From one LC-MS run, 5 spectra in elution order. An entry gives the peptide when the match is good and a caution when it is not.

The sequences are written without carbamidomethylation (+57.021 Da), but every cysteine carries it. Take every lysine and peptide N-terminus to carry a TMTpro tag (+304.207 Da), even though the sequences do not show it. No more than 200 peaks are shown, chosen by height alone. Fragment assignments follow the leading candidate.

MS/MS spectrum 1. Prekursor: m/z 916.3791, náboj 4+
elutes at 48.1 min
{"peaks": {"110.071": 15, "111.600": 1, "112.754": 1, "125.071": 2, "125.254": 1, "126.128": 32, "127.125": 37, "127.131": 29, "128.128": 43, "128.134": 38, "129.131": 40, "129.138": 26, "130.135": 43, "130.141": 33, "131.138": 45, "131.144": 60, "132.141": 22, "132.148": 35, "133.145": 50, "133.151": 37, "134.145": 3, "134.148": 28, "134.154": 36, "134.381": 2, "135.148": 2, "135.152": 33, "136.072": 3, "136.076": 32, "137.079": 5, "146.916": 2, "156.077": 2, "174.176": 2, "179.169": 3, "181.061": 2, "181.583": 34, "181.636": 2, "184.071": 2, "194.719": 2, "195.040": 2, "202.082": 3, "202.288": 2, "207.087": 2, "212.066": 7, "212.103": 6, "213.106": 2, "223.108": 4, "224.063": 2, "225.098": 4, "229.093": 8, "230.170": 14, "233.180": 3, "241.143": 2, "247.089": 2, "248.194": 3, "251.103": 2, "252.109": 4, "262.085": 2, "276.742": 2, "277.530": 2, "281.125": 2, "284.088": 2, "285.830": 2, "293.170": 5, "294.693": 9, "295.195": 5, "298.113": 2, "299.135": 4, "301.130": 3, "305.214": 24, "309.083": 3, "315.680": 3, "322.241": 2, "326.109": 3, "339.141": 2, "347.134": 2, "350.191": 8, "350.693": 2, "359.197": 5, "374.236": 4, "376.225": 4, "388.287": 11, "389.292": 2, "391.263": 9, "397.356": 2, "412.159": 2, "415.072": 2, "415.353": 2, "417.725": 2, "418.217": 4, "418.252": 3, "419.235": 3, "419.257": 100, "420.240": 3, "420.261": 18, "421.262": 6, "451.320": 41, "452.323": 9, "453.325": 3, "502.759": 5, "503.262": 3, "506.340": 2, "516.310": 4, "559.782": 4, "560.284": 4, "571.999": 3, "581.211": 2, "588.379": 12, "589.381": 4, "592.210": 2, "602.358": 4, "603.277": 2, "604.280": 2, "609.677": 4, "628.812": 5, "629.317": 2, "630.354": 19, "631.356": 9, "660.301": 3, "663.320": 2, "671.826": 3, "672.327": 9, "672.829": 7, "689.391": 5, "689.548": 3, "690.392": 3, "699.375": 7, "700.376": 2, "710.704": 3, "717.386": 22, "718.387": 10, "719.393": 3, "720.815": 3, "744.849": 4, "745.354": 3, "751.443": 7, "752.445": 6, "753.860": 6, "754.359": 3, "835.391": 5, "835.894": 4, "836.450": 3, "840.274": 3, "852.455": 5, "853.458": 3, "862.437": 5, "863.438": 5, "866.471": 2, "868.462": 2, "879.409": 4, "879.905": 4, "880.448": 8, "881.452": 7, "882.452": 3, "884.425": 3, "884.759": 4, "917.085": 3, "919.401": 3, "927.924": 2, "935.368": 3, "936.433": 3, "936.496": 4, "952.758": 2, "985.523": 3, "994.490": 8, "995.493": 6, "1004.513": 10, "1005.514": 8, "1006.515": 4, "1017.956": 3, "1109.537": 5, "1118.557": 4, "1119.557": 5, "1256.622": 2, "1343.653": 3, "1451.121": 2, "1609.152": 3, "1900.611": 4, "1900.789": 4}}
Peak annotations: imm H (110.07), reporter ion (126.13), reporter ion (127.13), reporter ion (127.13), reporter ion (128.13), reporter ion (128.13), reporter ion (129.13), reporter ion (129.14), reporter ion (130.14), reporter ion (130.14), reporter ion (131.14), reporter ion (131.14), reporter ion (132.14), reporter ion (132.15), reporter ion (133.15), reporter ion (133.15), reporter ion (134.15), reporter ion (134.15), reporter ion (134.15), reporter ion (135.15), reporter ion (135.15), imm Y (136.08), imm Y M+1 (137.08), internal NS-H2O (184.07), internal NS (202.08), internal PN (212.10), internal PN M+1 (213.11), internal SY-CO (223.11), internal NN (229.09), internal SY (251.10), internal HN (252.11), internal NM[+15.9949] (262.09), internal PNS-H2O (281.13), y2++ (294.69), y2++ M+1 (295.20), internal PNS (299.14), internal YH (301.13), tag ion (305.21), y3++ (376.23), a1+ (391.26), b1+ (419.26), b1+ M+1 (420.26), b1+ M+2 (421.26), y1+ (451.32), y1+ M+1 (452.32), y1+ M+2 (453.33), b2+ (516.31), y2+ (588.38), y2+ M+1 (589.38), a3+ (602.36), b3+ (630.35), b3+ M+1 (631.36), a4+ (689.39), a4+ M+1 (690.39), b4-H2O+ (699.38), b4-H2O+ M+1 (700.38), b4+ (717.39), b4+ M+1 (718.39), b4+ M+2 (719.39), y9-H3PO4++ (720.82), y3+ (751.44), y3+ M+1 (752.45), a5+ (852.46), a5+ M+1 (853.46), b5-H2O+ (862.44), y4+ (866.47), b5+ (880.45), b5+ M+1 (881.45), b5+ M+2 (882.45), b6+ (994.49), b6+ M+1 (995.49)
ID: NPNSYNNNNNM[+15.9949]NSYYS[+79.9663]HNS[+79.9663]SDYHK
Reliability: speculative
Other candidates: NPNSYNNNNNM[+15.9949]NSYYS[+79.9663]HNSS[+79.9663]DYHK [speculative]; NPNSYNNNNNM[+15.9949]NSYYSHNS[+79.9663]S[+79.9663]DYHK [speculative]
The fragments leave the site open.

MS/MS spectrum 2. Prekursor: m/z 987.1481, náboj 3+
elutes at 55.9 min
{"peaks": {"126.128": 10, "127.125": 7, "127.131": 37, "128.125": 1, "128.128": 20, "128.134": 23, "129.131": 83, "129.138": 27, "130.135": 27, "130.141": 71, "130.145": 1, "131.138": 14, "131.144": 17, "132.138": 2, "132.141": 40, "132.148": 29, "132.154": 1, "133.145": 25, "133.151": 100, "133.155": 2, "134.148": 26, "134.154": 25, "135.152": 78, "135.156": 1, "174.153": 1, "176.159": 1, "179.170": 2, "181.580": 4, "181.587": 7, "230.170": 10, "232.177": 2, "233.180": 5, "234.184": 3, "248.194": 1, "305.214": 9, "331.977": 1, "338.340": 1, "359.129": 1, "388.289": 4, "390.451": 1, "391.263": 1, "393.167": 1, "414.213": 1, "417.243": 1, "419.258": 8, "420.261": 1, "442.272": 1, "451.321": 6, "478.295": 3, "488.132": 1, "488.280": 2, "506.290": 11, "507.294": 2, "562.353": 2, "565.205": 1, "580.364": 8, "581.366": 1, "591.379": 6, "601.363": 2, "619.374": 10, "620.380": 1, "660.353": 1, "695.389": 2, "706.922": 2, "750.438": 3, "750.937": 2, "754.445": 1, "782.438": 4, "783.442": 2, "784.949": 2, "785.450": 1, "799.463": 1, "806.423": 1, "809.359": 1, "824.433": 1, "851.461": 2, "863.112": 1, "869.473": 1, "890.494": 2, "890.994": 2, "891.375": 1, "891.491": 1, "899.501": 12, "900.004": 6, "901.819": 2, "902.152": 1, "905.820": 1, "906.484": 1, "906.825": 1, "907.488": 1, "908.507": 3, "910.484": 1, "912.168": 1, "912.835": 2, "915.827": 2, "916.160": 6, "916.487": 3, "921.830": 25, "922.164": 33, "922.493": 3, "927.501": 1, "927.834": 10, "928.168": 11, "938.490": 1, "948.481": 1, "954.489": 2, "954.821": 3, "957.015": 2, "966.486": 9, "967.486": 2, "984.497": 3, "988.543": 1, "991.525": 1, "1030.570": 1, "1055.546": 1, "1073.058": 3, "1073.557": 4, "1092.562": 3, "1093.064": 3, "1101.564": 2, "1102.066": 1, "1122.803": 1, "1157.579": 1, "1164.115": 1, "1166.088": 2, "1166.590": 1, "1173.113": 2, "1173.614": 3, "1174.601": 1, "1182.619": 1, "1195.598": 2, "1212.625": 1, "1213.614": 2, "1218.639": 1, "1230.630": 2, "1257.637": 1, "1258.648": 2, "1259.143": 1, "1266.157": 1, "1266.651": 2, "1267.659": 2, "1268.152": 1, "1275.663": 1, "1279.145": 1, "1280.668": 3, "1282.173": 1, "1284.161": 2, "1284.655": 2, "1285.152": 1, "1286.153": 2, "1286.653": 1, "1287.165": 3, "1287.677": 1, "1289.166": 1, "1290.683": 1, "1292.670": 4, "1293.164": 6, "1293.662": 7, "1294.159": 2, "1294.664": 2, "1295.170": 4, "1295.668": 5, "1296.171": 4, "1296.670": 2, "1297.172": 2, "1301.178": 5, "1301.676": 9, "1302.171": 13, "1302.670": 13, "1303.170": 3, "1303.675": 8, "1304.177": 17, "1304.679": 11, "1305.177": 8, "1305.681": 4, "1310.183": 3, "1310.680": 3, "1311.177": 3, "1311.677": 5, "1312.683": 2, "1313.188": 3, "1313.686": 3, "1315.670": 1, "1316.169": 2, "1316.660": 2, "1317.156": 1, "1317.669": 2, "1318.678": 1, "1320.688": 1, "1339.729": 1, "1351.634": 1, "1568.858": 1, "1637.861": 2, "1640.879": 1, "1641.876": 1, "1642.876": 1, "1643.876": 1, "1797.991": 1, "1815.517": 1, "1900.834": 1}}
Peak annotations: reporter ion (126.13), reporter ion (127.13), reporter ion (127.13), reporter ion (128.13), reporter ion (128.13), reporter ion (128.13), reporter ion (129.13), reporter ion (129.14), reporter ion (130.14), reporter ion (130.14), reporter ion (130.15), reporter ion (131.14), reporter ion (131.14), reporter ion (132.14), reporter ion (132.14), reporter ion (132.15), reporter ion (132.15), reporter ion (133.15), reporter ion (133.15), reporter ion (133.16), reporter ion (134.15), reporter ion (134.15), reporter ion (135.15), reporter ion (135.16), tag ion (305.21), a1+ (391.26), b1+ (419.26), b1+ M+1 (420.26), y1+ (451.32), a2+ (478.30), b2-H2O+ (488.28), b2+ (506.29), b2+ M+1 (507.29), y2-H2O+ (562.35), y2+ (580.36), y2+ M+1 (581.37), a3+ (591.38), b3-H2O+ (601.36), b3+ (619.37), b3+ M+1 (620.38), y3+ (695.39), y6++ (706.92), y7++ (750.44), y7++ M+1 (750.94), a4+ (754.45), b4+ (782.44), b4+ M+1 (783.44), y8-H3PO4++ (784.95), y8-H3PO4++ M+1 (785.45), y4-H2O+ (806.42), y4+ (824.43), b5-H3PO4+ (851.46), y10-H3PO4++ (899.50), y10-H3PO4++ M+1 (900.00), precursor-H3PO4+++ (954.49), precursor-H3PO4+++ M+1 (954.82), y11-H3PO4++ (957.02), b6-H3PO4+ (966.49), b6-H3PO4+ M+1 (967.49), b8-H3PO4+ (1195.60), y10-H3PO4+ (1797.99)
ID: NSIYS[+79.9663]DTQS[+79.9663]SKREDEK
Reliability: good
Other candidates: NSIYS[+79.9663]DTQSS[+79.9663]KREDEK [speculative]
The fragments leave the site open.
Elemental formula: C100[13C]21H200N26[15N]6O48P2 | Protein's organism: Plasmodium falciparum

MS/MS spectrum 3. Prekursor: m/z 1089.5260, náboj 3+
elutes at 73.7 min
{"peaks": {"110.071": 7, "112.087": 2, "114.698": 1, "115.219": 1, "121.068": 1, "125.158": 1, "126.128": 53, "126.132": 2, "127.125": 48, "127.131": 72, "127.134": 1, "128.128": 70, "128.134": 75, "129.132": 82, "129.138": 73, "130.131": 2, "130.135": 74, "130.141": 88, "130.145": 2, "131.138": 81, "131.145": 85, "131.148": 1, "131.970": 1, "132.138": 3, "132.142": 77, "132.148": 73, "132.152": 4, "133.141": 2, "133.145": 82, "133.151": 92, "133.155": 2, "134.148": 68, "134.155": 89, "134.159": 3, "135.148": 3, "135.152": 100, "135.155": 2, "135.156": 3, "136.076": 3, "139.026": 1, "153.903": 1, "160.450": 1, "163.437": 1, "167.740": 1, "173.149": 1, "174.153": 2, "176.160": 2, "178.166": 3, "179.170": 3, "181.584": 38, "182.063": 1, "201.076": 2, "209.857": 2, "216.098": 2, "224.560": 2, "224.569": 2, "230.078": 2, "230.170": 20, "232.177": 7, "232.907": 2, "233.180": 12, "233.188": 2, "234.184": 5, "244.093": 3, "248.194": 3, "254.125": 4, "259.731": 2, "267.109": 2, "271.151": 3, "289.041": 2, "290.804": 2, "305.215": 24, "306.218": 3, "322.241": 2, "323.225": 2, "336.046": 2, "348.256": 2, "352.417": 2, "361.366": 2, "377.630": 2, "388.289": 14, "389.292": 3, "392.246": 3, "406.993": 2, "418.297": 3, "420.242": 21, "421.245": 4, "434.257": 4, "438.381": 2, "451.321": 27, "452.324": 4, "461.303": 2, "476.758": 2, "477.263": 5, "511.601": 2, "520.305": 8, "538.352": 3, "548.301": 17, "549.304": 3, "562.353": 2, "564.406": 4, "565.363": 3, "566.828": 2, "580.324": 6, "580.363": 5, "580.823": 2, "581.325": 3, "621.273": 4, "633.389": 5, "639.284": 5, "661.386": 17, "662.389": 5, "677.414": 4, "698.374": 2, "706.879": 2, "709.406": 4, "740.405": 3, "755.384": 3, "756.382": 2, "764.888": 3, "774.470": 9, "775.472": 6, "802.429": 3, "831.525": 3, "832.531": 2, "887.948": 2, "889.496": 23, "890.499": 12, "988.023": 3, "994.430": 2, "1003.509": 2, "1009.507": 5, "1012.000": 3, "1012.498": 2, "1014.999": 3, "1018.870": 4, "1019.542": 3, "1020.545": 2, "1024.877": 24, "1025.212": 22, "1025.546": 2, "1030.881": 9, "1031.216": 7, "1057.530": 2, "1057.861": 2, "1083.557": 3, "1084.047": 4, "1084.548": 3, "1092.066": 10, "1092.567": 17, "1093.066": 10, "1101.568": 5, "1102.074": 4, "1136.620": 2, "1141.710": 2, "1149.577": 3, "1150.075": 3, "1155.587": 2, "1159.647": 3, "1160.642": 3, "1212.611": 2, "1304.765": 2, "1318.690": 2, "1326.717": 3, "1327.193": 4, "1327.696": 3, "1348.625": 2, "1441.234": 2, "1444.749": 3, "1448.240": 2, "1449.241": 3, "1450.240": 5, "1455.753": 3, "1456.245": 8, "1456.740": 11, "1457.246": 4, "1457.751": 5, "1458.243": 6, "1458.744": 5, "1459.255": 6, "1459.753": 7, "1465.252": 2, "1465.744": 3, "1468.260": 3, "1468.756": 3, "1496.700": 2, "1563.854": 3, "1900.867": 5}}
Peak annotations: imm R-NH3 (112.09), reporter ion (126.13), reporter ion (126.13), reporter ion (127.13), reporter ion (127.13), reporter ion (127.13), reporter ion (128.13), reporter ion (128.13), reporter ion (129.13), reporter ion (129.14), reporter ion (130.13), reporter ion (130.14), reporter ion (130.14), reporter ion (130.15), reporter ion (131.14), reporter ion (131.15), reporter ion (131.15), reporter ion (132.14), reporter ion (132.14), reporter ion (132.15), reporter ion (132.15), reporter ion (133.14), reporter ion (133.15), reporter ion (133.15), reporter ion (133.16), reporter ion (134.15), reporter ion (134.16), reporter ion (134.16), reporter ion (135.15), reporter ion (135.15), reporter ion (135.16), reporter ion (135.16), imm Y (136.08), tag ion (305.22), tag ion M+1 (306.22), a1+ (392.25), b1+ (420.24), b1+ M+1 (421.25), y1+ (451.32), y1+ M+1 (452.32), b2+ (477.26), a3+ (520.31), b3+ (548.30), b3+ M+1 (549.30), y2-H2O+ (562.35), y2+ (580.36), a4+ (633.39), b4+ (661.39), b4+ M+1 (662.39), y3+ (709.41), b5+ (774.47), b5+ M+1 (775.47), y4+ (1141.71), y5+ (1304.77)
ID: DGAIINNRPS[+79.9663]S[+79.9663]DEEYKEEK
Reliability: fair
Other candidates: DGAIINNRPSS[+79.9663]DEEY[+79.9663]KEEK [speculative]; DGAIINNRPS[+79.9663]SDEEY[+79.9663]KEEK [speculative]
The fragments leave the site open.
Protein's organism: Plasmodium falciparum

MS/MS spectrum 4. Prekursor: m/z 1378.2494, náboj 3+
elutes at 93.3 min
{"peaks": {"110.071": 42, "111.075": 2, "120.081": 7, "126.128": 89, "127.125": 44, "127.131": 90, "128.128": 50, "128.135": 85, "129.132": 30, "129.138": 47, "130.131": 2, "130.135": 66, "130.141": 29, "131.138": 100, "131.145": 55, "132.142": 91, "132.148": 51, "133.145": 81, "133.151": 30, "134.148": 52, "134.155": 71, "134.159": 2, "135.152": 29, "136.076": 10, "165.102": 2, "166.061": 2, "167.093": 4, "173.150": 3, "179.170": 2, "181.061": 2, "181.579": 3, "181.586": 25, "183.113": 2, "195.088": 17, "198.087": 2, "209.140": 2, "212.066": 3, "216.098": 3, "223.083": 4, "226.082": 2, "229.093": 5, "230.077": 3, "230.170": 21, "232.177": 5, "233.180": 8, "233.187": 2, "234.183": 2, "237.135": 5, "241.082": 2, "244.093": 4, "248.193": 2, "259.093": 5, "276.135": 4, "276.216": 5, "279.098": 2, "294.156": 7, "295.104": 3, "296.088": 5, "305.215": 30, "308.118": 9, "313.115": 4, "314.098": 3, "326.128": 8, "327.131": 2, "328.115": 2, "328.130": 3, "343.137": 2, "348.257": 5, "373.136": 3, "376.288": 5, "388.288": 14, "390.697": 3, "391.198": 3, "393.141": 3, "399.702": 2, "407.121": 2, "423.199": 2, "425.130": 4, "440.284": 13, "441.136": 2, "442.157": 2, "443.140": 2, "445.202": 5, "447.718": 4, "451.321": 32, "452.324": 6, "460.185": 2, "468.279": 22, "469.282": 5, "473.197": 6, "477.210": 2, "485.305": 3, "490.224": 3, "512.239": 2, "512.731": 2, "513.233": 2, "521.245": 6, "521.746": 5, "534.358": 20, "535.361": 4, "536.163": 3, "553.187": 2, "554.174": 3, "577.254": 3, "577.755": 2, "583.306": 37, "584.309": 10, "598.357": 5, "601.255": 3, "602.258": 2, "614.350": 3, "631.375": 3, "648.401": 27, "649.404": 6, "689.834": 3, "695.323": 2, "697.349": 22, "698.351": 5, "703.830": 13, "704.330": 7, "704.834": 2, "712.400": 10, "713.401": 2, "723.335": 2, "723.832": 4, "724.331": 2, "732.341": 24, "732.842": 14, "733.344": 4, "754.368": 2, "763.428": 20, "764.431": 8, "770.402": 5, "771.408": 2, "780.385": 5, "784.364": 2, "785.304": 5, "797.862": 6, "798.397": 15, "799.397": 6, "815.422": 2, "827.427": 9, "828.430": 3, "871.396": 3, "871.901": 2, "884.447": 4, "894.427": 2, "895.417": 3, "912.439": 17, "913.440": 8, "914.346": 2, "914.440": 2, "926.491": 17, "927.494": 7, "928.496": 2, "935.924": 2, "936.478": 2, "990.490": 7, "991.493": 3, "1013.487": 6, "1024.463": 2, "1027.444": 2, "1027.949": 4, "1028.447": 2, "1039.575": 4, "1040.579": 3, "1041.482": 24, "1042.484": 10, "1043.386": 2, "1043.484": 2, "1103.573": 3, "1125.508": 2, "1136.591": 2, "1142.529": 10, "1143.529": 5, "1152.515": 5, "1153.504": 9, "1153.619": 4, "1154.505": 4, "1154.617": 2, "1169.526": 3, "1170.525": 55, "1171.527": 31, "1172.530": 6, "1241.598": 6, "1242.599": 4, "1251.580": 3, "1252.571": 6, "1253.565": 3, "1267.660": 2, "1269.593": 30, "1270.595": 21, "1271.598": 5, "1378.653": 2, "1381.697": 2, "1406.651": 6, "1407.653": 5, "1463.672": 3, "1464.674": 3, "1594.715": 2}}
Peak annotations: imm H (110.07), imm H M+1 (111.08), imm F (120.08), reporter ion (126.13), reporter ion (127.13), reporter ion (127.13), reporter ion (128.13), reporter ion (128.14), reporter ion (129.13), reporter ion (129.14), reporter ion (130.13), reporter ion (130.14), reporter ion (130.14), reporter ion (131.14), reporter ion (131.15), reporter ion (132.14), reporter ion (132.15), reporter ion (133.15), reporter ion (133.15), reporter ion (134.15), reporter ion (134.16), reporter ion (134.16), reporter ion (135.15), imm Y (136.08), internal HG-CO (167.09), internal HG (195.09), internal NT-H2O (198.09), internal VH-CO (209.14), internal NT (216.10), internal NE-H2O (226.08), internal NN (229.09), internal DN (230.08), internal VH (237.14), internal EE-H2O (241.08), internal NE (244.09), internal EE (259.09), internal FQ (276.14), internal YD (279.10), internal VHG (294.16), tag ion (305.22), internal HGM (326.13), internal HGM M+1 (327.13), internal NNN (343.14), internal NEE (373.14), internal NLY (391.20), internal YDN (393.14), internal EVHG (423.20), a1+ (440.28), y1+ (451.32), y1+ M+1 (452.32), b1+ (468.28), b1+ M+1 (469.28), internal HGMF (473.20), y2-CH4SO+ (534.36), y2-CH4SO+ M+1 (535.36), b2+ (583.31), b2+ M+1 (584.31), y2+ (598.36), y3-CH4SO+ (648.40), y3-CH4SO+ M+1 (649.40), b9-NH3++ (695.32), b3+ (697.35), b3+ M+1 (698.35), b9++ (703.83), b9++ M+1 (704.33), b9++ M+2 (704.83), y3+ (712.40), y3+ M+1 (713.40), b10-H2O++ (723.34), b10-NH3++ (723.83), b10-NH3++ M+1 (724.33), b10++ (732.34), b10++ M+1 (732.84), b10++ M+2 (733.34), y4-CH4SO+ (763.43), y4-CH4SO+ M+1 (764.43), a4+ (770.40), a4+ M+1 (771.41), b4-H2O+ (780.39), b11++ (797.86), b4+ (798.40), b4+ M+1 (799.40), y4+ (827.43), y4+ M+1 (828.43), b12++ (871.40), b12++ M+1 (871.90), a5+ (884.45), b5-H2O+ (894.43), b5-NH3+ (895.42), b5+ (912.44), b5+ M+1 (913.44), b5+ M+2 (914.44), y5-CH4SO+ (926.49), y5-CH4SO+ M+1 (927.49), y5-CH4SO+ M+2 (928.50), y5+ (990.49), y5+ M+1 (991.49), a6+ (1013.49), b6-NH3+ (1024.46), b15-H3PO4++ (1027.44), b15-H3PO4++ M+1 (1027.95), b15-H3PO4++ M+2 (1028.45), y6-CH4SO+ (1039.58), y6-CH4SO+ M+1 (1040.58), b6+ (1041.48), b6+ M+1 (1042.48), b6+ M+2 (1043.48), y6+ (1103.57), a7+ (1142.53), a7+ M+1 (1143.53), b7-H2O+ (1152.52), b7-NH3+ (1153.50), y7-CH4SO+ (1153.62), b7-NH3+ M+1 (1154.51), y7-CH4SO+ M+1 (1154.62), b7+ (1170.53), b7+ M+1 (1171.53), b7+ M+2 (1172.53), a8+ (1241.60), a8+ M+1 (1242.60), b8-H2O+ (1251.58), b8-NH3+ (1252.57), b8-NH3+ M+1 (1253.57), y8-CH4SO+ (1267.66), b8+ (1269.59), b8+ M+1 (1270.60), b8+ M+2 (1271.60), a9+ (1378.65), y9-CH4SO+ (1381.70), b9+ (1406.65), b9+ M+1 (1407.65), b10+ (1463.67), b10+ M+1 (1464.67), b11+ (1594.72)
ID: YDNTNEEVHGMFQS[+79.9663]DEEYDNNNLYDNM[+15.9949]K
Reliability: fair
Other candidates: YDNTNEEVHGMFQSDEEY[+79.9663]DNNNLYDNM[+15.9949]K [speculative]
The fragments leave the site open.

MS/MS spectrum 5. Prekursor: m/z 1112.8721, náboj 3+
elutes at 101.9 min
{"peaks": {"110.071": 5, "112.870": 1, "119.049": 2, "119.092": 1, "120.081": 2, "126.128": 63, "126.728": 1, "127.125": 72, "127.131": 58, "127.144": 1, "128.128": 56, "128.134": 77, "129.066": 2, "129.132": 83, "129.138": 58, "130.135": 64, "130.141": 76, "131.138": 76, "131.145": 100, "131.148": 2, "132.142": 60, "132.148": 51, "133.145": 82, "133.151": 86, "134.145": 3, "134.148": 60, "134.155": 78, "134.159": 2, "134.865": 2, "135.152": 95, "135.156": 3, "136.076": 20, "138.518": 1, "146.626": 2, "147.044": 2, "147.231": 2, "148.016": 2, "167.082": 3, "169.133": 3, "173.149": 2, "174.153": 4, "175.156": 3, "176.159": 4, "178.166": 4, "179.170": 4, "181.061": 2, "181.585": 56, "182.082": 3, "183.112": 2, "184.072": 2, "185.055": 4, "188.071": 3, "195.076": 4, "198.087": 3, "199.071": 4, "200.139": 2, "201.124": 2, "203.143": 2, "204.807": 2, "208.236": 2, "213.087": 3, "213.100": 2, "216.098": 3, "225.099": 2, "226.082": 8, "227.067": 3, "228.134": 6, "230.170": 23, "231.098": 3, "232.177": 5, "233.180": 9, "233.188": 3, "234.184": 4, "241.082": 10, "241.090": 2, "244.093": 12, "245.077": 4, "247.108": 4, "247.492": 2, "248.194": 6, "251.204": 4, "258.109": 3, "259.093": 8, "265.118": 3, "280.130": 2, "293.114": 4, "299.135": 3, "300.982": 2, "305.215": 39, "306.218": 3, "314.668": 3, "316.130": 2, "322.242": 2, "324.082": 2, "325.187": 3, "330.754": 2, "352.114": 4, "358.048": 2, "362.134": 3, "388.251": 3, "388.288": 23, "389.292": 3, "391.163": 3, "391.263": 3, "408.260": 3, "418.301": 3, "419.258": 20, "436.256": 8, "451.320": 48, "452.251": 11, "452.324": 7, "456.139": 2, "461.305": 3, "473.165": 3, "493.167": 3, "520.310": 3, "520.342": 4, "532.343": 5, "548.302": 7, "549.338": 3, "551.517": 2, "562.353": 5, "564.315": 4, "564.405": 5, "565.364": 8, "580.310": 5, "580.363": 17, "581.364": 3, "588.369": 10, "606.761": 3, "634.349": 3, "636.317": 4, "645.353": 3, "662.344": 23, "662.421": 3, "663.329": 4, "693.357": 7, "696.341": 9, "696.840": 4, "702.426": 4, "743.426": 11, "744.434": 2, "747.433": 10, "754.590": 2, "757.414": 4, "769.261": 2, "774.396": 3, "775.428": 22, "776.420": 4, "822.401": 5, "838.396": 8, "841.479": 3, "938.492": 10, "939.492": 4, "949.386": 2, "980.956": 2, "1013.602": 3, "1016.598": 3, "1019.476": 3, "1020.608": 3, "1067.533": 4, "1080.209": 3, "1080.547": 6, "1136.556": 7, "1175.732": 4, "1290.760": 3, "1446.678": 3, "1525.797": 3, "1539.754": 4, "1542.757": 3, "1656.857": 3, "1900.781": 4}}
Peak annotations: reporter ion (126.13), reporter ion (127.13), reporter ion (127.13), reporter ion (128.13), reporter ion (128.13), reporter ion (129.13), reporter ion (129.14), reporter ion (130.14), reporter ion (130.14), reporter ion (131.14), reporter ion (131.15), reporter ion (131.15), reporter ion (132.14), reporter ion (132.15), reporter ion (133.15), reporter ion (133.15), reporter ion (134.15), reporter ion (134.15), reporter ion (134.16), reporter ion (134.16), reporter ion (135.15), reporter ion (135.16), imm Y (136.08), tag ion (305.22), tag ion M+1 (306.22), a1+ (391.26), b1+ (419.26), y1+ (451.32), y1+ M+1 (452.32), a2+ (520.31), b2+ (548.30), y2-H2O+ (562.35), y2+ (580.36), y2+ M+1 (581.36), y4++ (588.37), a3+ (634.35), b3+ (662.34), y6++ (702.43), y3+ (743.43), y3+ M+1 (744.43), a4+ (747.43), b4-H2O+ (757.41), b4+ (775.43), b5+ (938.49), b5+ M+1 (939.49), b6+ (1067.53), precursor-H3PO4+++ (1080.21), precursor-H3PO4+++ M+1 (1080.55), b7-H3PO4+ (1136.56), y4+ (1175.73), y5+ (1290.76)
ID: NENIYES[+79.9663]YEEYDIDKYEK
Reliability: fair
Other candidates: NENIYESYEEY[+79.9663]DIDKYEK [speculative]; NENIYESY[+79.9663]EEYDIDKYEK [speculative]
The fragments leave the site open.
Protein's organism: Plasmodium falciparum

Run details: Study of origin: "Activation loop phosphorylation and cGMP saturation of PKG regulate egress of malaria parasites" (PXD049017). Sample from Plasmodium falciparum 3D7. The study examines how stimulation loop phosphorylation (T695) and cGMP binding regulate the Plasmodium falciparum cGMP-dependent protein kinase PKG during egress. Schizonts from a PKG-GFP control line and rapamycin-treated T695A and T695E mutant lines were synchronised with compound 2, released for 15 minutes, and profiled by TMTpro 18-plex phosphoproteomics. All conditions are mixed in each run. Experimental condition: strain: 3D7; material: schizonts; treatment: compound 2 for 2 h then washout for 15 min; extract: phosphopeptides (SMOAC TiO2 and Fe-NTA), high pH reversed-phase fraction; tmt mix: PKG-GFP control, pkg T695A and pkg T695E lines (rapamycin treated), 3 biological x 2 technical replicates; fraction: 4. Digestion: trypsin. Measured on Orbitrap Eclipse (HCD).